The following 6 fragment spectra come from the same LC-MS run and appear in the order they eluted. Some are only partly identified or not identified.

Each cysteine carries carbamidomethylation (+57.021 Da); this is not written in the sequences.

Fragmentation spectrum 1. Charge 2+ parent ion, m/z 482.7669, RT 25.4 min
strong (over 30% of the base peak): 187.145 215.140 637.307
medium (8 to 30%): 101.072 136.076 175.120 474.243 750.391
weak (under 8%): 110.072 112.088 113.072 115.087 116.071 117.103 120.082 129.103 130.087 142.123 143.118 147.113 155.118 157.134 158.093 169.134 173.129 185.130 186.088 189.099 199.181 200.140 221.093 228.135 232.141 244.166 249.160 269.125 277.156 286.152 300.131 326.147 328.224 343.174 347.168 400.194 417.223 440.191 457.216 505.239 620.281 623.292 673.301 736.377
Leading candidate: no peptide assigned

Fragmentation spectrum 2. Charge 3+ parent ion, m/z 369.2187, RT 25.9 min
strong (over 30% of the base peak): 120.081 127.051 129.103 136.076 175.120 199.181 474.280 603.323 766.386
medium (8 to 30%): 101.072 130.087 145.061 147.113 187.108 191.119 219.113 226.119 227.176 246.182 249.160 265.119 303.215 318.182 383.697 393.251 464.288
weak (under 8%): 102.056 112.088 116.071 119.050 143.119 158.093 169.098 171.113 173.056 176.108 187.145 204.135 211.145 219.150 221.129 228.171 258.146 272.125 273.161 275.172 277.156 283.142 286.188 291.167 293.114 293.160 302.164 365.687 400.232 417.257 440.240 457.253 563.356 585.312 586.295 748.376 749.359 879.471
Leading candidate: LLIYEGNKR, probability 0.99
Fragment matches:
  102.056 imm E
  112.088 imm R-NH3
  136.076 imm Y
  158.093 y1-NH3
  175.120 y1
  199.181 a2
  227.176 b2
  249.160 int IY-CO
  265.119 int YE-CO
  277.156 int IY
  286.188 y2-NH3
  293.114 int YE
  293.160 y5-H2O++
  302.164 y5++
  303.215 y2
  383.697 y6++
  400.232 y3-NH3
  417.257 y3
  440.240 y7++
  457.253 y4-NH3
  474.280 y4
  585.312 y5-H2O
  586.295 y5-NH3
  603.323 y5
  748.376 y6-H2O
  749.359 y6-NH3
  766.386 y6
  879.471 y7
Probably co-isolated: GDVAFVK, charge 2, m/z 368.21; its peaks: y1 147.113, b2 173.056, y2 246.182, b3 272.125, y3 393.251, y4 464.288, y5 563.356

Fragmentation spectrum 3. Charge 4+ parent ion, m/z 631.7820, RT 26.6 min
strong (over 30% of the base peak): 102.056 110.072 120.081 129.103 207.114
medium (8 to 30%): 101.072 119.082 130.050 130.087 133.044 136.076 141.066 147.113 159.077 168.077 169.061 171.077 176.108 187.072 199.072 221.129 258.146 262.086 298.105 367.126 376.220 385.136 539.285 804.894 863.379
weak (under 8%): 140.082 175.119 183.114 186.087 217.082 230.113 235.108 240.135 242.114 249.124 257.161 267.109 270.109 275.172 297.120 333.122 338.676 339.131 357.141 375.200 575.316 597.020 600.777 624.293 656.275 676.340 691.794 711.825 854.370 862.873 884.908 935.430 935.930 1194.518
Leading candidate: no confident match

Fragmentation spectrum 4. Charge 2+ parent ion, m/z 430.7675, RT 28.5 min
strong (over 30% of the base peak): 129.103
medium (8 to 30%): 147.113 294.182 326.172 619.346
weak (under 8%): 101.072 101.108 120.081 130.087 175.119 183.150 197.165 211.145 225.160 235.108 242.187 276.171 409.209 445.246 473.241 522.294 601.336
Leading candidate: LKPLDFK, probability 0.95
Fragment matches:
  101.108 imm K
  120.081 imm F
  129.103 y1-H2O
  130.087 y1-NH3
  147.113 y1
  225.160 b2-NH3
  242.187 b2
  276.171 y2-H2O
  294.182 y2
  326.172 int PLD
  409.209 y3
  473.241 int PLDF
  522.294 y4
  601.336 y5-H2O
  619.346 y5

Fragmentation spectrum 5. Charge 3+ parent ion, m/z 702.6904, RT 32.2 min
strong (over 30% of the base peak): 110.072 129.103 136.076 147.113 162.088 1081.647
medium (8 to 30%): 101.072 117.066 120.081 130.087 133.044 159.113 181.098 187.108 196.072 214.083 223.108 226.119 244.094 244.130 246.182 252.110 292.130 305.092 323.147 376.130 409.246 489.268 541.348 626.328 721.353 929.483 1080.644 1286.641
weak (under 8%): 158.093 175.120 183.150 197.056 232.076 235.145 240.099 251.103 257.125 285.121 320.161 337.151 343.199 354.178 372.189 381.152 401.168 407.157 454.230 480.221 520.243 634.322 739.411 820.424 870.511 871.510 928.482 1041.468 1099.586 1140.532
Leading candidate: VSYQDKVPSTDFLHNEVK, probability 0.90
Fragment matches:
  101.072 imm Q
  110.072 imm H
  120.081 imm F
  129.103 y1-H2O
  130.087 y1-NH3
  136.076 imm Y
  147.113 y1
  159.113 a2
  187.108 b2
  223.108 int SY-CO
  244.094 int QD
  244.130 int DK
  246.182 y2
  251.103 int SY
  252.110 int HN
  292.130 int YQ
  343.199 int DKV
  372.189 int QDK
  381.152 int HNE
  401.168 int PSTD
  407.157 int YQD
  480.221 int HNEV
  489.268 y4
  626.328 y5
  721.353 b6
  739.411 y6
  820.424 b7
  1286.641 y11

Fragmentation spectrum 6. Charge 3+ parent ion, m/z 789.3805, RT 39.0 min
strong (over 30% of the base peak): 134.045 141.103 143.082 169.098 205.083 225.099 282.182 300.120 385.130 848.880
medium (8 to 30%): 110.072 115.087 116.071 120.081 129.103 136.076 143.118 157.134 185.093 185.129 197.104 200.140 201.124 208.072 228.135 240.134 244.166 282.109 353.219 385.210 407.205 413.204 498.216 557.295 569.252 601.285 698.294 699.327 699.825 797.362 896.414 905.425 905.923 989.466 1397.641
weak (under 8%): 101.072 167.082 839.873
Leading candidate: none found

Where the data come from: This one is from Equus caballus. The sample: material: synovial fluid; extract: native (no depletion). The protease used was trypsin. The instrument in this experiment was Q Exactive.